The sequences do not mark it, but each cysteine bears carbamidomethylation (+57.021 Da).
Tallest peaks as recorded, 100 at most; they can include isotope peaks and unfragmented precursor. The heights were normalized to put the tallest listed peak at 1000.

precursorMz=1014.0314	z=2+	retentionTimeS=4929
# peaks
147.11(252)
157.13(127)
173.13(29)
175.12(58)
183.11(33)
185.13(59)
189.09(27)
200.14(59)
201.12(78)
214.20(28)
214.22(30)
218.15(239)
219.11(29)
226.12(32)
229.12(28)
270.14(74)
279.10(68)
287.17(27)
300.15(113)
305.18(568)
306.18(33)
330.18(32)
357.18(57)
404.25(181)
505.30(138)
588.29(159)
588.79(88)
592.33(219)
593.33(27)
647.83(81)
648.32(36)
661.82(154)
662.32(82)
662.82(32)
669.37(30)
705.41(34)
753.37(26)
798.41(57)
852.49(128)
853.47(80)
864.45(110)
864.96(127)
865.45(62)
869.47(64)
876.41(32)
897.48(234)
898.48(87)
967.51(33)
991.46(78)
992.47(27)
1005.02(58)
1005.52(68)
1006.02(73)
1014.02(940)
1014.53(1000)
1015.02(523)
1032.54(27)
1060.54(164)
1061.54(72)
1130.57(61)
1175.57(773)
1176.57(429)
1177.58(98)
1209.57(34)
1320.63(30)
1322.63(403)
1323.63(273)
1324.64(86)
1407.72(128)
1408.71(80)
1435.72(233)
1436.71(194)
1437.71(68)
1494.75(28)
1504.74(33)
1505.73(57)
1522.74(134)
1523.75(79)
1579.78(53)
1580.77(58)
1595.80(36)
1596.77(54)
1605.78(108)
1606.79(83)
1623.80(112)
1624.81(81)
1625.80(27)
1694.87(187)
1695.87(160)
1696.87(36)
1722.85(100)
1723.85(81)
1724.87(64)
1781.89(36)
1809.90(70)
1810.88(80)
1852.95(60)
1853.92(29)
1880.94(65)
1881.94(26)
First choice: AIDVNREVYDFLSTVSAK
ID confidence: 99%
Other contenders: none
Formula: C90H143N23O30
Monoisotopic mass: 2026.0371 Da
Precursor mass error: +5.5 ppm
Matched intensity: 89%
Backbone bonds with an ion: 14 of 17
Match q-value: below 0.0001
Precursor neutral mass: 2026.048 Da
Marked peaks: 1014.53 -> precursor++ iso1 | 1014.02 -> precursor++ | 1175.57 -> b10 | 305.18 -> y3 | 1015.02 -> precursor++ iso2 | 1176.57 -> b10 iso1 | 1322.63 -> b11 | 1323.63 -> b11 iso1 | 147.11 -> y1 | 218.15 -> y2 | 897.48 -> b8 | 1435.72 -> b12 | 592.33 -> y6 | 1436.71 -> b12 iso1 | 1694.87 -> a15 | 404.25 -> y4 | 1060.54 -> b9 | 1695.87 -> a15 iso1 | 588.29 -> b10++ | 661.82 -> b11++ | 505.30 -> y5 | 1522.74 -> b13 | 1407.72 -> a12 | 852.49 -> y8 | 864.96 -> y15++ iso1 | 157.13 -> a2 | 300.15 -> b3 | 1623.80 -> b14 | 864.45 -> y15++ | 1605.78 -> b14-H2O | 1722.85 -> b15 | 1177.58 -> b10 iso2 | 588.79 -> b10++ iso1 | 898.48 -> b8 iso1 | 1324.64 -> b11 iso2 | 1606.79 -> b14-H2O iso1 | 662.32 -> b11++ iso1 | 1624.81 -> b14 iso1 | 1723.85 -> b15 iso1 | 1523.75 -> b13 iso1 | 201.12 -> y2-NH3 | 1006.02 -> precursor-H2O++ iso2 | 1061.54 -> b9 iso1 | 1809.90 -> b16 | 1437.71 -> b12 iso2 | 1005.52 -> precursor-H2O++ iso1 | 279.10 -> internal-YD | 1880.94 -> b17 | 1130.57 -> y10 | 1852.95 -> a17 | 185.13 -> b2 | 200.14 -> y2-H2O | 1005.02 -> precursor-H2O++ | 798.41 -> b7 | 1505.73 -> b13-NH3 | 1595.80 -> a14 | 1696.87 -> a15 iso2 | 1781.89 -> a16 | 705.41 -> y7 | 967.51 -> y9 | 306.18 -> y3 iso1 | 1504.74 -> b13-H2O | 662.82 -> b11++ iso2 | 669.37 -> b6 | 1494.75 -> a13 | 229.12 -> internal-ID | 189.09 -> internal-ST | 1032.54 -> a9 | 287.17 -> y3-H2O | 593.33 -> y6 iso1 | 1625.80 -> b14 iso2 | 753.37 -> b13-NH3++ | 1881.94 -> b17 iso1

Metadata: The sample under study is from Dreissena polymorpha. The protease used was trypsin. Spectrometer: Q Exactive HF.